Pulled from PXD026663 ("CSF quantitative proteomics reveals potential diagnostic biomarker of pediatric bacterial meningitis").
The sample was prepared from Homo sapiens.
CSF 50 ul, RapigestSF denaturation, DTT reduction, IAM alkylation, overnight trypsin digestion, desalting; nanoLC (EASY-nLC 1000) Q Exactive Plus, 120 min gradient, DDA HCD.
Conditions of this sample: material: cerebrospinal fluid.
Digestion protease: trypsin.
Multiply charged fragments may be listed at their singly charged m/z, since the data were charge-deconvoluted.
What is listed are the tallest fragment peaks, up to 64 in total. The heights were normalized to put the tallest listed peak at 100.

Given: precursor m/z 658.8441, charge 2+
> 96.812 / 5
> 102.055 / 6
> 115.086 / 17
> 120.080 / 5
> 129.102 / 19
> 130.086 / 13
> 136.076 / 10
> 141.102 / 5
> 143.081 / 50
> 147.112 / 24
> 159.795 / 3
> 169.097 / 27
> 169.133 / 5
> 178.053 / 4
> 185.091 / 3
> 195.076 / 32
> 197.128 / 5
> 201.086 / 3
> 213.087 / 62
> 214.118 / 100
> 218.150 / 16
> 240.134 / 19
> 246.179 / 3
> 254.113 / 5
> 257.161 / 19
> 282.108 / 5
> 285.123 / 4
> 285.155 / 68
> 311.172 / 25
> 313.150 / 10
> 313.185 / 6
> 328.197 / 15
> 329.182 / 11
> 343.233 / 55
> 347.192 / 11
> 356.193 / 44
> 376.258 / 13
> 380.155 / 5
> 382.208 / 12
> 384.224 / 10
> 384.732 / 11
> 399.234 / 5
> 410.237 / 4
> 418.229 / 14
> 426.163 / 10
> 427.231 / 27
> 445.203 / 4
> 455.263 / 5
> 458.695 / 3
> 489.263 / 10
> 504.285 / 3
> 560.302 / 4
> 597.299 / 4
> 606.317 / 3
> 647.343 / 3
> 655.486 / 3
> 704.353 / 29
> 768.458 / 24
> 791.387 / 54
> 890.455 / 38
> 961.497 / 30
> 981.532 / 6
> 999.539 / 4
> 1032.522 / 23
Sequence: AAAAAAVSGSAAAEAK
Match confidence: 0.99
Next best: -
Mods: none
Calculated monoisotopic mass: 1315.6732 Da
Bond coverage: 13 of 15
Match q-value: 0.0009
Precursor neutral mass: 1315.674 Da
Termini: one end was not made by the enzyme
Order not fixed by the main ion series: G9-S10
Fragment assignments:
- 102.06: imm. E
- 115.09: a2
- 129.10: y1-H2O
- 130.09: y1-NH3
- 143.08: b2
- 147.11: y1
- 201.09: internal-AE
- 214.12: b3
- 218.15: y2
- 257.16: a4
- 285.16: b4
- 313.19: internal-AAAV
- 328.20: a5
- 329.18: y3-H2O
- 347.19: y3
- 356.19: b5
- 399.23: a6
- 418.23: y4
- 427.23: b6
- 489.26: y5
- 560.30: y6
- 704.35: y8
- 791.39: y9
- 890.46: y10
- 961.50: y11
- 1032.52: y12